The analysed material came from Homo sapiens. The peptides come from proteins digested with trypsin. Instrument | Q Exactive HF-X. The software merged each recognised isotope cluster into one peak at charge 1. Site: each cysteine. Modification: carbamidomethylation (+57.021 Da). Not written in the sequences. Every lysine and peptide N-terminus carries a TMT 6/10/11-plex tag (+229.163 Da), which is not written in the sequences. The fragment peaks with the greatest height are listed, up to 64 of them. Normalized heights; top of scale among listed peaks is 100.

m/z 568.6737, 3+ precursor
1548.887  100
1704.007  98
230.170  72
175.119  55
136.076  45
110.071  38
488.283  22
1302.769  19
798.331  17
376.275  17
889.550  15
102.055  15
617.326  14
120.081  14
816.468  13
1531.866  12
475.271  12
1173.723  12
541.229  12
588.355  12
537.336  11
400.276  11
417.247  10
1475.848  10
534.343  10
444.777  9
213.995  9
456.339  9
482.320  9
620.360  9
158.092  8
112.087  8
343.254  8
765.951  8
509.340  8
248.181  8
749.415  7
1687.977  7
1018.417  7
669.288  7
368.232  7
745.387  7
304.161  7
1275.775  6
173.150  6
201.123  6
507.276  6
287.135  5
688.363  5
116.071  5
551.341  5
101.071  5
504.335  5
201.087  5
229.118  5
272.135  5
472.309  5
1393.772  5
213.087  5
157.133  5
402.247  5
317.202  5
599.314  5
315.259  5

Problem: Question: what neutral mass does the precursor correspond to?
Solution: 1702.999 Da; that is (m/z − 1.00728) times 3.

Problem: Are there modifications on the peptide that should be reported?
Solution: None.

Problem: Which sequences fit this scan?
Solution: SASILDKEINR
P(correct): 0.99
Not ruled out: nothing close

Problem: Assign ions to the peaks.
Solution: 1704.007 is prec+ | 230.170 is intact tag | 175.119 is y1+ | 1302.769 is b8+ | 102.055 is imm E | 816.468 is b6+ | 475.271 is b3+ | 1173.723 is b7+ | 588.355 is b4+ | 444.777 is y5++ | 158.092 is y1-NH3+ | 112.087 is imm R-NH3 | 272.135 is y2-NH3+ | 402.247 is y3+ | 317.202 is b1+

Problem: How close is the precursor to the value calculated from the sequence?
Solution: By calculation the m/z is 568.6734, which means an error of +0.6 ppm.

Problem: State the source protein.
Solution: Structural maintenance of chromosomes protein 6 (SMC6, Q96SB8), residues 863 to 873.

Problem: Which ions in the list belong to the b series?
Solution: b1, b3, b4, b6, b7 and b8.